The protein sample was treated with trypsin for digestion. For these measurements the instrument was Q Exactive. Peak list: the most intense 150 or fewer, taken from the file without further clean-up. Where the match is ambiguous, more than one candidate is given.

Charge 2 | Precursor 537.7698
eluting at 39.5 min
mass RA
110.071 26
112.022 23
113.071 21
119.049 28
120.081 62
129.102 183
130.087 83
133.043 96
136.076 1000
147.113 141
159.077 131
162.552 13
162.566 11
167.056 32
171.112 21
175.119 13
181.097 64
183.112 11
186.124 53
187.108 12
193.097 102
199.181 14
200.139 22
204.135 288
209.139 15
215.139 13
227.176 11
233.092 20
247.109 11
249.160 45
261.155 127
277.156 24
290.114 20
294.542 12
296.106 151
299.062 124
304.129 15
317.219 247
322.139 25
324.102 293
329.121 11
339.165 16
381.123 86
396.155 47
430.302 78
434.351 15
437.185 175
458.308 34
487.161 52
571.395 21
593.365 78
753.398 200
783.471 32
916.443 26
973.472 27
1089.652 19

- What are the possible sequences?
  1. TGYC[Carbamidomethyl]YILGK (very high)

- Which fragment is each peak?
  y_1 at 147.113; y_2 at 204.135; y_3 at 317.219; y_4 at 430.302; y_5 at 593.365; y_6 at 753.398; y_8 at 973.472; b_2 at 159.077; b_3 at 322.139; y_1-H2O at 129.102; y_1-NH3 at 130.087; y_2-H2O at 186.124; y_2-NH3 at 187.108; b_3-H2O at 304.129; internal-LG at 171.112; internal-IL-CO at 199.181; internal-IL at 227.176; internal-YI-CO at 249.160; internal-YI at 277.156; internal-YC[Carbamidomethyl]-CO at 296.106; internal-YC[Carbamidomethyl] at 324.102; internal-GYC[Carbamidomethyl] at 381.123; internal-C[Carbamidomethyl]YI at 437.185; internal-YC[Carbamidomethyl]Y at 487.161; imm. C(cam) at 133.043; imm. Y at 136.076

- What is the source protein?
  Methyl-accepting chemotaxis protein (TPE_0801, S5ZL48, Treponema pedis), residues 190 to 198.

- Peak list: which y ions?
  y1, y2, y3, y4, y5, y6 and y8.

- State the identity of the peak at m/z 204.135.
  That peak, m/z 204.135, is y_2: the last 2 residues (GK), charge 1+.

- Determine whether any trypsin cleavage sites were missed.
  Zero missed sites.